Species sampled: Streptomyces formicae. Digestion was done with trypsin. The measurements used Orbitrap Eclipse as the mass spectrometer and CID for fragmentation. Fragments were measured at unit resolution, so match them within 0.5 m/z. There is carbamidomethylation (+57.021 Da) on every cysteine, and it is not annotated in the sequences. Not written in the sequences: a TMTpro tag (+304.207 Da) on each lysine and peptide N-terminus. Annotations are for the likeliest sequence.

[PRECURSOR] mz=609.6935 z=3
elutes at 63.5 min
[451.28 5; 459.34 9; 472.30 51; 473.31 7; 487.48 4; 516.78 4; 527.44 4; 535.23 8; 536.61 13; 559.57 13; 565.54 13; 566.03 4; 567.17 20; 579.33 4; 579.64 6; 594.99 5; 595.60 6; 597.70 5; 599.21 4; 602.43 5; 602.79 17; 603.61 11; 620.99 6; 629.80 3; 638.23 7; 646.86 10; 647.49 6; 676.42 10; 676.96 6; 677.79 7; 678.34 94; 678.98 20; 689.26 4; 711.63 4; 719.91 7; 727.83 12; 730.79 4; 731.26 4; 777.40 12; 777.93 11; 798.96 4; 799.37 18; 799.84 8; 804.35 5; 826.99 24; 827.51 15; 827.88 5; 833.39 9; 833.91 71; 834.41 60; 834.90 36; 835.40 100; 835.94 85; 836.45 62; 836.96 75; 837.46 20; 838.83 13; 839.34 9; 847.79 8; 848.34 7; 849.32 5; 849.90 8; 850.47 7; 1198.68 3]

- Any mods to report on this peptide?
  No, none.

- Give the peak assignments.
  472.30: y4, 567.17: y7(2+) +LKD, 646.86: y8(2+) +C, 711.63: y9(2+) +E, 535.23: b2 +TE, 620.99: b5(2+) +CLK, 678.34: b6(2+) +D, 727.83: b7(2+) +V, 777.40: b8(2+) +V, 826.99: b9(2+) +V, 473.31: y4 iso1

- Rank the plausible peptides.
  TECLKDVVVR [very strong, 99%]

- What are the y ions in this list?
  y4, y7, y8 and y9.

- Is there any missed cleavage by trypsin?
  1 left uncut: after K5.

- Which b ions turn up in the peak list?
  b2, b5, b6, b7, b8 and b9.

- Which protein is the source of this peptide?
  2,3-bisphosphoglycerate-dependent phosphoglycerate mutase (gpmA, A0ABY3WYS1), residues 153 to 162.